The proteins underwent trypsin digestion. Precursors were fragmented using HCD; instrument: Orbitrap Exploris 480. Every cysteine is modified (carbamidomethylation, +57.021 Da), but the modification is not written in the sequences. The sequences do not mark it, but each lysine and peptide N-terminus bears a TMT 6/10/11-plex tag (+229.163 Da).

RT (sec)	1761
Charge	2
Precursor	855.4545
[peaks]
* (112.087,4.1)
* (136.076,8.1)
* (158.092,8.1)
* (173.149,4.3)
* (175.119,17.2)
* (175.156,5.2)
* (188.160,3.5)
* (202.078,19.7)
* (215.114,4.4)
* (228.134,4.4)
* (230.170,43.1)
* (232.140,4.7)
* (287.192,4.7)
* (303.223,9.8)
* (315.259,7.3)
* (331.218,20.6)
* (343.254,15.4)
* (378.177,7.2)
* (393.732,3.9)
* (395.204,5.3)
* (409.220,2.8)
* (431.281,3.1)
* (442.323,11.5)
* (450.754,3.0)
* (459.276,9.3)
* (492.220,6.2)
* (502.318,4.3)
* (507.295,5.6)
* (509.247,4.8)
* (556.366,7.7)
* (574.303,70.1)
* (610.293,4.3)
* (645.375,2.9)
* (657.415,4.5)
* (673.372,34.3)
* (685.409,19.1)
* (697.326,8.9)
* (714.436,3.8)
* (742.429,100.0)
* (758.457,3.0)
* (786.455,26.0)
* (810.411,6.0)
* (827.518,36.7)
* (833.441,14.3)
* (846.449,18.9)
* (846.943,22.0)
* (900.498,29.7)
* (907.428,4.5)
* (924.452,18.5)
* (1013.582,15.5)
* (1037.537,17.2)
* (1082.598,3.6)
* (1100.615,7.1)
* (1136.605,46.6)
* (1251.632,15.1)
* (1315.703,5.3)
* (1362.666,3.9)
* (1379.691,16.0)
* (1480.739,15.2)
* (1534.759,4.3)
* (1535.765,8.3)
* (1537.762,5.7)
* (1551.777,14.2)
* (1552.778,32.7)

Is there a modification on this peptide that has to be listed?
No modification to report.

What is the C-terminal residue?
Arginine [R].

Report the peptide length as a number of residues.
Peptide length = 13 residues.

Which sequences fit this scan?
* TQDVINISTNYGR (90%)
* TQDVINLSTNYGR (10%)
The I/L forms fit the peaks equally well.

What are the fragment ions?
b3+ = 574.303, y10+ = 1136.605, whole tag = 230.170, b4+ = 673.372, b6+ = 900.498, b5+ = 786.455, precursor-NH3++ = 846.943, b1+ = 331.218, precursor-H2O++ = 846.449, y8+ = 924.452, y9+ = 1037.537, y1+ = 175.119, y12+ = 1379.691, b7+ = 1013.582, y11+ = 1251.632, a1+ = 303.223, b2+ = 459.276, y6+ = 697.326, immonium Y = 136.076, y1-NH3+ = 158.092, y3-NH3+ = 378.177, b8+ = 1100.615, y4-NH3+ = 492.220, y7+ = 810.411, b10+ = 1315.703, y3+ = 395.204, y4+ = 509.247, y2+ = 232.140, y8-NH3+ = 907.428, IN internal = 228.134, y2-NH3+ = 215.114, y5+ = 610.293, immonium R-NH3 = 112.087, y12-NH3+ = 1362.666, b8-H2O+ = 1082.598, a2+ = 431.281, a5+ = 758.457, a4+ = 645.375

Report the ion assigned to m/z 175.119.
m/z 175.119 corresponds to y1+, i.e. the last residue (R), charge 1+.

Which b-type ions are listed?
b1, b2, b3, b4, b5, b6, b7, b8 and b10.